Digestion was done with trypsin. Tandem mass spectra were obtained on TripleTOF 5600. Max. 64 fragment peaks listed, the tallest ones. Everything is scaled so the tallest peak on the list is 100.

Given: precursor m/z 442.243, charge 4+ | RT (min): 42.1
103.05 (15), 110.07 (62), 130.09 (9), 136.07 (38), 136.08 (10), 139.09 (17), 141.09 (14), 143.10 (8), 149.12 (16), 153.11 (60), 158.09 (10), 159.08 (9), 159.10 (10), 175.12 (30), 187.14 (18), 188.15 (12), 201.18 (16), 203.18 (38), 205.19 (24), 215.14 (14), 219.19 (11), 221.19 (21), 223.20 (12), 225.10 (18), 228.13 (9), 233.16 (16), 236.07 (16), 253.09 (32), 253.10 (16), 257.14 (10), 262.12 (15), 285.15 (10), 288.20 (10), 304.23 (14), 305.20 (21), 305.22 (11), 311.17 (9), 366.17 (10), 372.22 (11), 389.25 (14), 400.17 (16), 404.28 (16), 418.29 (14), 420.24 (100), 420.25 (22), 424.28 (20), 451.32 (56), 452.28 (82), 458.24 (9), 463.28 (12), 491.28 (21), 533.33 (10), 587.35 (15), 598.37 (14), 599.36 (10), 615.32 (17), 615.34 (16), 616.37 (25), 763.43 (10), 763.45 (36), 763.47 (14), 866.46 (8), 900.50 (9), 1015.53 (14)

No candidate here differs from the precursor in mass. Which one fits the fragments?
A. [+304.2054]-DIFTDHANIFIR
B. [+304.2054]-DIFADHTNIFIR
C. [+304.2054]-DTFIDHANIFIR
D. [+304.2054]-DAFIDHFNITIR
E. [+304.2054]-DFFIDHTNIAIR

(D)
The matched b and y ions number 4 for A, 8 for B, 3 for C, 10 for D and 3 for E.

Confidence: secure
Marked peaks: 175.12 is y1 +R, 288.20 is y2 +I, 389.25 is y3 +T, 616.37 is y5 +NI, 763.45 is y6 +F, 900.50 is y7 +H, 1015.53 is y8 +D, 420.24 is b1 +[+304.2054]-D, 491.28 is b2 +A, 866.46 is b5 +FID, 372.22 is y3-NH3, 598.37 is y5-H2O, 599.36 is y5-NH3, 463.28 is a2, 110.07 is imm H